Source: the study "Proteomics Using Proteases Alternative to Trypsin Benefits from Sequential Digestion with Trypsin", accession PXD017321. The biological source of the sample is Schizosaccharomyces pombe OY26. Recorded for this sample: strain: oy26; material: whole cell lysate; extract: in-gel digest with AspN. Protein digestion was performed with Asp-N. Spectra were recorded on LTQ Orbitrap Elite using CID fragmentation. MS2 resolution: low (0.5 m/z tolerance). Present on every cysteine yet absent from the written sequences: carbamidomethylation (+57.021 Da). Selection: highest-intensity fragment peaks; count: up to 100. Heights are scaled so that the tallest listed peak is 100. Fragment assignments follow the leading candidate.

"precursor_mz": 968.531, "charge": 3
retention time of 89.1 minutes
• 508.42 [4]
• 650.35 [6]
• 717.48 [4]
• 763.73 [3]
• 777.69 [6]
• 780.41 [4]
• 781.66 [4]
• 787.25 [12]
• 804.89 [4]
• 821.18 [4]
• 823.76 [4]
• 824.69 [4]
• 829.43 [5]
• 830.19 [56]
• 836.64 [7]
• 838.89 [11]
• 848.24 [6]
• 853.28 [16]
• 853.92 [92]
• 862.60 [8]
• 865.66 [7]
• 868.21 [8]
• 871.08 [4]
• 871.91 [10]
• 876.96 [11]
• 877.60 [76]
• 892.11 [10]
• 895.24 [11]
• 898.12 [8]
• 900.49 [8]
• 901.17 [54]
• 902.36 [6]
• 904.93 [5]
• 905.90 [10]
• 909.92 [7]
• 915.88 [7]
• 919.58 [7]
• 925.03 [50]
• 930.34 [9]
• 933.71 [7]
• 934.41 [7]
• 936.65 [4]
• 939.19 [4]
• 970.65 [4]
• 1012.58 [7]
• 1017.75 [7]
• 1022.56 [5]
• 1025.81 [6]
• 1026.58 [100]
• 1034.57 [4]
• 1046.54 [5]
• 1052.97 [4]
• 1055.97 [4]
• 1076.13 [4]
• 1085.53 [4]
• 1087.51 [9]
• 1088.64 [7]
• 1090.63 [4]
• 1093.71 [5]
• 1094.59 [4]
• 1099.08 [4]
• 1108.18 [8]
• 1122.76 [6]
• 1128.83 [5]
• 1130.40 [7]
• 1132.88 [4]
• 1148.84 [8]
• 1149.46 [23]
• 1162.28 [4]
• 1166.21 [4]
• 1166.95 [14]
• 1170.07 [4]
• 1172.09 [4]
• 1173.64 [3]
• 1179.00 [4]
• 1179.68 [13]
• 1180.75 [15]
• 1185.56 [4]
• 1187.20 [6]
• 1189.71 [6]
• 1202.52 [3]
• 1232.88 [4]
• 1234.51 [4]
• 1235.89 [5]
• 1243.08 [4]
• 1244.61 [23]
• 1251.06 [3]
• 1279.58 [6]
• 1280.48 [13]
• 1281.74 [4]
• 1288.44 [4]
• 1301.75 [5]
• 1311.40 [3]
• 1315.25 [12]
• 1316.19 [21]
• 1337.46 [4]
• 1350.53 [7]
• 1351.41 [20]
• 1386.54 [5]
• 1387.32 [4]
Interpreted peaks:
* 830.19 = b22+++
* 853.28 = y9
* 853.92 = y24+++
* 877.60 = b24+++
* 901.17 = b25+++
* 905.90 = b16++
* 930.34 = y26+++ or y18-H2O++
* 1026.58 = b9
* 1179.68 = b21++
* 1244.61 = b22++
* 1280.48 = y24++
* 1315.25 = b24++
Best hit: DTQGQKIVRVGEQITRIQPPIEAAAAN (0.99)
Modifications: none
Chemical formula: C124H211N39O41
Matched intensity: 44%
Organism: Schizosaccharomyces pombe